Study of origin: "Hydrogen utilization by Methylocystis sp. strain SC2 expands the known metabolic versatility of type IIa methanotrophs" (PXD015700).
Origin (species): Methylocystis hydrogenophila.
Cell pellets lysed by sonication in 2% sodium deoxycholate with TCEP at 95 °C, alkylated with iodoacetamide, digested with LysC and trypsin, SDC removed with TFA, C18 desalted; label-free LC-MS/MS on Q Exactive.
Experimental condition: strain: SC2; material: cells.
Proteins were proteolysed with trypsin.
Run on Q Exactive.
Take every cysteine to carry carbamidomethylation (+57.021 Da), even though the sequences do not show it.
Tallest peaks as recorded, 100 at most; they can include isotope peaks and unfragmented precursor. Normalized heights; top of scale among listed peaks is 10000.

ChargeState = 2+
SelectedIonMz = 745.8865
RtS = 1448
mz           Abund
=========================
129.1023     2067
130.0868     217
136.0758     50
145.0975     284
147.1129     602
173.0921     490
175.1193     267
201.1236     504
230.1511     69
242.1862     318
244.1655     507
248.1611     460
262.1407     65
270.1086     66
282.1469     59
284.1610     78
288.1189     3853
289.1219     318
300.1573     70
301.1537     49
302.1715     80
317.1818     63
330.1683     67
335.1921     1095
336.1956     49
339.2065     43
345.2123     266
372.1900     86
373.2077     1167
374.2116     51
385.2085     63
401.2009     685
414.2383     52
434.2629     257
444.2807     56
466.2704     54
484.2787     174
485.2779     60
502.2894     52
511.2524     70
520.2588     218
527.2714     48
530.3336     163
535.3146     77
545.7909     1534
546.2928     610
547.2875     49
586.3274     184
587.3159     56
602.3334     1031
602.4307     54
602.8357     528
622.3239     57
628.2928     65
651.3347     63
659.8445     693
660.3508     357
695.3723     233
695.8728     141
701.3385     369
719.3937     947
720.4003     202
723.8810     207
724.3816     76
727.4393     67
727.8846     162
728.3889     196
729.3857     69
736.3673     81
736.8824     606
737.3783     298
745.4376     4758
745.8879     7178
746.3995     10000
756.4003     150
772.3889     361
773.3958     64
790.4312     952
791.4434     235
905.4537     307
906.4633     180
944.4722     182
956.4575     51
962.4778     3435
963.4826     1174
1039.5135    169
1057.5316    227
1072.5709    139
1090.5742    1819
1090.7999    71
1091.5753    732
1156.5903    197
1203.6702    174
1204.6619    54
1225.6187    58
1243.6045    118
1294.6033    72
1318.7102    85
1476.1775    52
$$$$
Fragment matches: 147.11 [y1]; 248.16 [y2]; 335.19 [y3]; 434.26 [y4]; 535.31 [y5]; 719.39 [y7]; 790.43 [y8]; 905.45 [y9]; 962.48 [y10]; 1090.57 [y11]; 545.79 [y11(2+)]; 1203.67 [y12]; 602.33 [y12(2+)]; 1318.71 [y13]; 659.84 [y13(2+)]; 695.37 [y14(2+)]; 173.09 [b2]; 288.12 [b3]; 401.20 [b4]; 586.33 [b6]; 701.34 [b7]; 772.39 [b8]; 956.46 [b10]; 1057.53 [b11]; 1156.59 [b12]; 1243.60 [b13]; 622.32 [b13(2+)]; 129.10 [y1-18]; 130.09 [y1-17]; 230.15 [y2-18]; 317.18 [y3-18]; 944.47 [y10-18]; 1072.57 [y11-18]; 651.33 [y13-17(2+)]; 270.11 [b3-18]; 1039.51 [b11-18]; 520.26 [b11-18(2+)]; 1225.62 [b13-18]; 145.10 [a2]; 373.21 [a4]; 736.88 [precursor-18(2+)]; 745.89 [precursor(2+)]; 201.12 [int. TV]; 242.19 [int. IK]; 300.16 [int. ADI]; 372.19 [int. KGDA]; 385.21 [int. PSTV]; 414.24 [int. DIKG]; 289.12 [b3 iso1]; 336.20 [y3 iso1]; 374.21 [a4 iso1]; 546.29 [y11(2+) iso1]; 602.84 [y12(2+) iso1]; 660.35 [y13(2+) iso1]; 695.87 [y14(2+) iso1]; 720.40 [y7 iso1]; 737.38 [precursor-18(2+) iso1]; 773.40 [b8 iso1]; 906.46 [y9 iso1]; 963.48 [y10 iso1]; 1091.58 [y11 iso1]
ID: TADIKGDAPSTVSTK
Certainty: very high
Modified residues: none | Elemental formula: C62H107N17O25 | Calculated monoisotopic mass: 1489.7624 Da | Precursor mass error: -2.7 ppm | Share of listed intensity explained: 67% | Bonds covered: 13 of 14